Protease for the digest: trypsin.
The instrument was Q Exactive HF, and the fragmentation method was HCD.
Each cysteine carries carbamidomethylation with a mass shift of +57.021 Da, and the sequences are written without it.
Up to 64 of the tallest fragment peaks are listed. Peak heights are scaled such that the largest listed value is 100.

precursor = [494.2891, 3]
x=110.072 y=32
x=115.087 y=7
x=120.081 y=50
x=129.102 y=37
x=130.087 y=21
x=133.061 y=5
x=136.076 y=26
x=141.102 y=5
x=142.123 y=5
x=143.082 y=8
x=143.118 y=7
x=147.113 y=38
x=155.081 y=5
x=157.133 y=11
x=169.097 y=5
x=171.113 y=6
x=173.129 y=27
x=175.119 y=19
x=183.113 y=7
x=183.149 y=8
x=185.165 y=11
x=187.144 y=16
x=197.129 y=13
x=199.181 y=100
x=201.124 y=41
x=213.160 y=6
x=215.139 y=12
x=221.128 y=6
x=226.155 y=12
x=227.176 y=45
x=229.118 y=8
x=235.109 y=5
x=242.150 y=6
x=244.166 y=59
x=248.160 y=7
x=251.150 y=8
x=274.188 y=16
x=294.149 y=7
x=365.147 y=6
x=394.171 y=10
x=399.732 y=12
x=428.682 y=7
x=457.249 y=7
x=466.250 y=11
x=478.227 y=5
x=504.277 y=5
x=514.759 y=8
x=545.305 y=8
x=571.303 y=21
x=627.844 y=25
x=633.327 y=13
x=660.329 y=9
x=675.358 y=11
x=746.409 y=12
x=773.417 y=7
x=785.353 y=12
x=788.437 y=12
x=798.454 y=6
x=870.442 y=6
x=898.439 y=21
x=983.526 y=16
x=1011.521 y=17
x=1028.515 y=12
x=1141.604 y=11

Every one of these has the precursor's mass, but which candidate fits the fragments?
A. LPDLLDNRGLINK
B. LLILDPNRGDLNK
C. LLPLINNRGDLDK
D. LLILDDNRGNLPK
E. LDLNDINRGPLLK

Answer: D (LLILDDNRGNLPK).

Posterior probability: 90%
Could also be: ILILDDNRGNLPK, 5%
Fragment matches, assuming the first: y1-18 (129.102), y1-17 (130.087), y1 (147.113), a2 (199.181), y2-18 (226.155), b2 (227.176), y2 (244.166), y7(2+) (399.732), y8(2+) (457.249), y9(2+) (514.759), y10(2+) (571.303), y11(2+) (627.844), y7 (798.454), y9 (1028.515), y10 (1141.604)